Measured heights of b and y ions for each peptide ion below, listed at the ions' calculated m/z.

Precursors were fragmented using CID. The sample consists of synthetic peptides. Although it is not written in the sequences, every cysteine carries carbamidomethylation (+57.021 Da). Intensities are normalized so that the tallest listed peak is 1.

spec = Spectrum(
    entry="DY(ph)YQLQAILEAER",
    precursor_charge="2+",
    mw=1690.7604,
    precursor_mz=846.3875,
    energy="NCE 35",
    peaks=[(304.162, 0.020, "y(2)"), (359.064, 0.150, "b(2)"), (375.199, 0.180, "y(3)"), (401.227, 0.030, "y(7)(2+)"), (504.241, 0.330, "y(4)"), (522.127, 0.100, "b(3)"), (585.828, 0.100, "y(10)(2+)"), (617.325, 0.580, "y(5)"), (650.186, 0.090, "b(4)"), (730.409, 0.360, "y(6)"), (763.270, 0.370, "b(5)"), (801.446, 1.000, "y(7)"), (891.328, 0.250, "b(6)"), (929.505, 0.320, "y(8)"), (962.366, 0.320, "b(7)"), (1042.589, 0.160, "y(9)"), (1075.450, 0.420, "b(8)"), (1170.648, 0.210, "y(10)"), (1188.534, 0.270, "b(9)"), (1317.576, 0.160, "b(10)"), (1388.613, 0.080, "b(11)"), (1517.656, 0.140, "b(12)")]
)

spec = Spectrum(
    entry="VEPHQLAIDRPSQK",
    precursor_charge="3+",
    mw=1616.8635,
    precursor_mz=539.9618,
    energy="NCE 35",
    peaks=[(229.118, 0.060, "b(2)"), (308.182, 0.020, "y(5)(2+)"), (514.298, 0.010, "y(9)(2+)"), (578.328, 0.030, "y(10)(2+)"), (615.357, 0.010, "y(5)"), (646.857, 0.040, "y(11)(2+)"), (695.383, 1.000, "y(12)(2+)"), (736.386, 0.010, "b(13)(2+)"), (759.905, 0.010, "y(13)(2+)"), (775.410, 0.010, "b(7)")]
)

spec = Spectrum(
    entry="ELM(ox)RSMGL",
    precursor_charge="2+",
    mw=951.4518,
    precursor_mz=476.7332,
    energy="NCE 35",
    peaks=[(189.123, 1.000, "y(2)"), (243.134, 0.085, "b(2)"), (320.164, 0.170, "y(3)"), (355.670, 0.106, "y(6)(2+)"), (382.675, 0.064, "b(6)(2+)"), (390.169, 0.021, "b(3)"), (407.196, 0.064, "y(4)"), (411.186, 0.489, "b(7)(2+)"), (412.212, 0.064, "y(7)(2+)"), (546.270, 0.043, "b(4)"), (563.297, 0.681, "y(5)"), (633.302, 0.043, "b(5)"), (710.332, 0.234, "y(6)"), (764.343, 0.255, "b(6)"), (821.364, 0.106, "b(7)")]
)

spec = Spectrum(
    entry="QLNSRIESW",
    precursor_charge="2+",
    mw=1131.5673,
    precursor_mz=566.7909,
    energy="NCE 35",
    peaks=[(205.097, 0.410, "y(1)"), (242.150, 0.110, "b(2)"), (292.129, 1.000, "y(2)"), (356.193, 0.030, "b(3)"), (356.709, 0.020, "b(6)(2+)"), (421.172, 0.150, "y(3)"), (446.220, 0.070, "y(7)(2+)"), (464.746, 0.160, "b(8)(2+)"), (502.762, 0.010, "y(8)(2+)"), (534.256, 0.140, "y(4)"), (599.326, 0.090, "b(5)"), (690.357, 0.080, "y(5)"), (712.410, 0.170, "b(6)"), (777.389, 0.130, "y(6)"), (841.453, 0.520, "b(7)"), (891.432, 0.410, "y(7)"), (928.485, 0.290, "b(8)"), (1004.516, 0.010, "y(8)")]
)

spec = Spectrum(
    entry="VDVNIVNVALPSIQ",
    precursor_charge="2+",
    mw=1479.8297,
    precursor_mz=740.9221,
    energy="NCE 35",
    peaks=[(428.214, 0.060, "b(4)"), (444.245, 0.760, "y(4)"), (541.298, 0.240, "b(5)"), (557.329, 0.490, "y(5)"), (628.366, 0.470, "y(6)"), (640.366, 0.280, "b(6)"), (727.435, 0.140, "y(7)"), (754.409, 0.140, "b(7)"), (841.478, 0.290, "y(8)"), (853.478, 0.710, "b(8)"), (924.515, 0.480, "b(9)"), (940.546, 0.240, "y(9)"), (1037.599, 1.000, "b(10)"), (1221.684, 0.010, "b(12)"), (1334.768, 0.060, "b(13)")]
)

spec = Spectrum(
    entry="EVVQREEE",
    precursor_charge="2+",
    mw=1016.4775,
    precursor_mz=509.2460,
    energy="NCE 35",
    peaks=[(148.060, 0.150, "y(1)"), (229.118, 0.170, "b(2)"), (277.103, 0.090, "y(2)"), (306.677, 0.010, "b(5)(2+)"), (328.187, 0.080, "b(3)"), (345.656, 0.060, "y(5)(2+)"), (371.198, 0.380, "b(6)(2+)"), (395.190, 0.760, "y(6)(2+)"), (406.146, 0.100, "y(3)"), (435.719, 0.570, "b(7)(2+)"), (444.725, 0.280, "y(7)(2+)"), (456.245, 0.150, "b(4)"), (562.247, 0.780, "y(4)"), (612.346, 0.070, "b(5)"), (690.305, 1.000, "y(5)"), (741.389, 0.140, "b(6)"), (789.374, 0.470, "y(6)"), (870.432, 0.320, "b(7)"), (888.442, 0.040, "y(7)")]
)

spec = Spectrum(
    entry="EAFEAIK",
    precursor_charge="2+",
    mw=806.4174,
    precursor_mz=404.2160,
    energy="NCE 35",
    peaks=[(147.113, 0.580, "y(1)"), (201.087, 0.010, "b(2)"), (260.197, 0.340, "y(2)"), (304.176, 0.270, "y(5)(2+)"), (331.234, 1.000, "y(3)"), (348.155, 0.070, "b(3)"), (460.277, 0.430, "y(4)"), (548.235, 0.010, "b(5)"), (607.345, 0.140, "y(5)")]
)